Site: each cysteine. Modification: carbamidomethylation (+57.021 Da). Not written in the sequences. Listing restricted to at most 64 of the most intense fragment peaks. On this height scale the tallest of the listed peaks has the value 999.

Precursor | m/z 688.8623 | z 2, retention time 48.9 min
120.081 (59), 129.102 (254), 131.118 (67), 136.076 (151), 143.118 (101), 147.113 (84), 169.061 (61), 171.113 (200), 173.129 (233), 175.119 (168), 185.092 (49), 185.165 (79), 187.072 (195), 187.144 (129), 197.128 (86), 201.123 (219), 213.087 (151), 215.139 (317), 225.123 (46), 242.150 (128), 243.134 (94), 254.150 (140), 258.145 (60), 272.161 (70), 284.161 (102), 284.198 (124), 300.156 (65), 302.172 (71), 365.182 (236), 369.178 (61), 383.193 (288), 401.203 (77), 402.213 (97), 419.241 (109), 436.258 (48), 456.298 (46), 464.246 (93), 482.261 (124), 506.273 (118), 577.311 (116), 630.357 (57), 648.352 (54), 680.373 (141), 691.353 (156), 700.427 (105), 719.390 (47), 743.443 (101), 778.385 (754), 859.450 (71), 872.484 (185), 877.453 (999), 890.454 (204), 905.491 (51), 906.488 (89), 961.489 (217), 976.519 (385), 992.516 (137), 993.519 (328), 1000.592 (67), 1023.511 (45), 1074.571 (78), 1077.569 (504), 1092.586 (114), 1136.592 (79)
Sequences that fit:
1) EGITVVSNASPFR (high, 99%)
Modified residues: none
Calculated mass: 1375.7096 Da
Error: +0.3 ppm
Matched intensity: 58%
Backbone bonds with an ion: 10 of 12
Precursor neutral mass: 1375.710 Da
Labelled peaks:
| m/z | ion |
|---|---|
| 120.08 | immonium F |
| 143.12 | int(GI-CO) |
| 169.06 | b2-H2O |
| 171.11 | int(GI) |
| 173.13 | int(TV-CO) |
| 175.12 | y1 |
| 185.09 | int(SP) |
| 187.07 | b2 |
| 187.14 | int(IT-CO) |
| 197.13 | int(IT-H2O) |
| 201.12 | int(TV) |
| 215.14 | int(IT) |
| 272.16 | a3 |
| 300.16 | b3 |
| 383.19 | b4-H2O |
| 401.20 | b4 |
| 402.21 | y3-NH3 |
| 419.24 | y3 |
| 482.26 | b5-H2O |
| 506.27 | y4 |
| 577.31 | y5 |
| 691.35 | y6 |
| 778.39 | y7 |
| 859.45 | y8-H2O |
| 877.45 | y8 |
| 976.52 | y9 |
| 1077.57 | y10 |

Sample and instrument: Digestion enzyme: trypsin. Instrument: Orbitrap Exploris 480, HCD.